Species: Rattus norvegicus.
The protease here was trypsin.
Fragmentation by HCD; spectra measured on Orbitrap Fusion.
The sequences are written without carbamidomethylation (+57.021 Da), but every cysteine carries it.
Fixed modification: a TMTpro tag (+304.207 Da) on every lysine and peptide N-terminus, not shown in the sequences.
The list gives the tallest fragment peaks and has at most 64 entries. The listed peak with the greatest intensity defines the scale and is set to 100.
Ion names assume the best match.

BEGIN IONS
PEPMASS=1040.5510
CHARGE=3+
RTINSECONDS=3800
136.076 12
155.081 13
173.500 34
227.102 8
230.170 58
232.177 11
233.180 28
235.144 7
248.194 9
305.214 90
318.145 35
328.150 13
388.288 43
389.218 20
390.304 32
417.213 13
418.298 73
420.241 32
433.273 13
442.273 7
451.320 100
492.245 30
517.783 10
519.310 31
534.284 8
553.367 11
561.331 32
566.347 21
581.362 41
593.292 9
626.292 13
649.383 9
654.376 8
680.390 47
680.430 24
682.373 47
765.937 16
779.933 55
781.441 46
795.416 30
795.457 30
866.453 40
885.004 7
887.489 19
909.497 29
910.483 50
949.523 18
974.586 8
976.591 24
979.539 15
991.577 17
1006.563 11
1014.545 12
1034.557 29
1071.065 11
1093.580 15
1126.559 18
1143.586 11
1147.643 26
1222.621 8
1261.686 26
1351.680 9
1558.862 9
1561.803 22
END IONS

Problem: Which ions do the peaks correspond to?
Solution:
* 136.076 = Y immonium
* 305.214 = cleaved tag
* 390.304 = a1
* 418.298 = b1
* 451.320 = y1
* 553.367 = a2
* 566.347 = y2
* 581.362 = b2
* 649.383 = int. SEK
* 680.390 = y3
* 680.430 = b3
* 779.933 = b8(2+)
* 795.416 = y4
* 795.457 = b4
* 866.453 = y5
* 885.004 = b10(2+)
* 910.483 = b5
* 949.523 = b11(2+)
* 979.539 = y6
* 1034.557 = p-18(3+)
* 1071.065 = b13(2+)
* 1093.580 = y7
* 1126.559 = b7
* 1222.621 = y8
* 1558.862 = b8
* 1561.803 = y11

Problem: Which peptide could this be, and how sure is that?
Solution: LYVDDSEKPLEENLADNDK
Confidence: probable

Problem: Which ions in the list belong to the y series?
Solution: y1, y2, y3, y4, y5, y6, y7, y8 and y11.

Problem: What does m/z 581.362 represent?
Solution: m/z 581.362 is identified as b2, representing the first 2 residues (LY), charge 1+.

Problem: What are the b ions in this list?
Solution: b1, b2, b3, b4, b5, b7, b8, b10, b11 and b13.